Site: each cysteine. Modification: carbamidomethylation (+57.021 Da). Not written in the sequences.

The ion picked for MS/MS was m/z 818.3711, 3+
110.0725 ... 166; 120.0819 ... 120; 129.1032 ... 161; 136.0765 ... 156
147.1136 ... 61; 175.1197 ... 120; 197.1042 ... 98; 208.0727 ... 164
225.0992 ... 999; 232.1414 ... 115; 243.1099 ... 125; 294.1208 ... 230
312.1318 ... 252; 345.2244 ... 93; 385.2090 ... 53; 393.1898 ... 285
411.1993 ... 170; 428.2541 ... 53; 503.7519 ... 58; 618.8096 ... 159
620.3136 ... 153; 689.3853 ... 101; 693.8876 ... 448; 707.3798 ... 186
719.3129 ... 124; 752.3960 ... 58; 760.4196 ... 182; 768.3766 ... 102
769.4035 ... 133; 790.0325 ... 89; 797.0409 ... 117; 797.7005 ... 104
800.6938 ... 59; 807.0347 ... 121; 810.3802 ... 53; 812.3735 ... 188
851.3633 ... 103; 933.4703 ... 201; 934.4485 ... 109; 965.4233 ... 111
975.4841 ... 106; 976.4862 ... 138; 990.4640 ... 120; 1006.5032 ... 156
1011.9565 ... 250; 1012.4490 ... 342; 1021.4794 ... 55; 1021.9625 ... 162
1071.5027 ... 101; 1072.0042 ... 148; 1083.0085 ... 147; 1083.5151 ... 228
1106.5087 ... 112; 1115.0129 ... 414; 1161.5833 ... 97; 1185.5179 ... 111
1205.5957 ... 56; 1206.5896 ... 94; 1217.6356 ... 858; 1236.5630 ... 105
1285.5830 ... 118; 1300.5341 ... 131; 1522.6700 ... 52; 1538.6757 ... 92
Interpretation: SHSVIVEYTHDSDTDM[Oxidation]FQIGR
Certainty: 0.90
Mods: oxidation on M16; Monoisotopic mass: 2452.0965 Da; Explained intensity: 47%; Cleavages seen: 11 of 20; Source protein: E3 ubiquitin-protein ligase pellino homolog 3 (PELI3, Q8N2H9); Residues: 135-155; Neutral mass: 2452.091 Da; Order not shown by the fragments: S1-H2, V6-E7, H10-D11, S12-Q18
Peak labels: 175.1197 is y(1)+, 232.1414 is y(2)+, 345.2244 is y(3)+, 1185.5179 is y(10)+, 719.3129 is y(12)++, 1538.6757 is y(13)+, 851.3633 is y(14)++, 965.4233 is y(16)++, 1021.9625 is y(17)++, 1071.5027 is y(18)++, 1115.0129 is y(19)++, 225.0992 is b(2)+, 312.1318 is b(3)+, 411.1993 is b(4)+, 752.3960 is b(7)+, 1083.0085 is y(19)-CH4SO++, 1106.5087 is y(19)-NH3++, 294.1208 is b(3)-H2O+, 393.1898 is b(4)-H2O+, 197.1042 is a(2)+, 797.0409 is prec-CH4SO+++, 812.3735 is prec-H2O+++, 110.0725 is imm. H, 120.0819 is imm. F, 136.0765 is imm. Y, 1072.0042 is y(18)++ isotope, 1083.5151 is y(19)-CH4SO++ isotope

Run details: The sample comes from Homo sapiens. Enzyme: trypsin. Note that fragmentation was by HCD.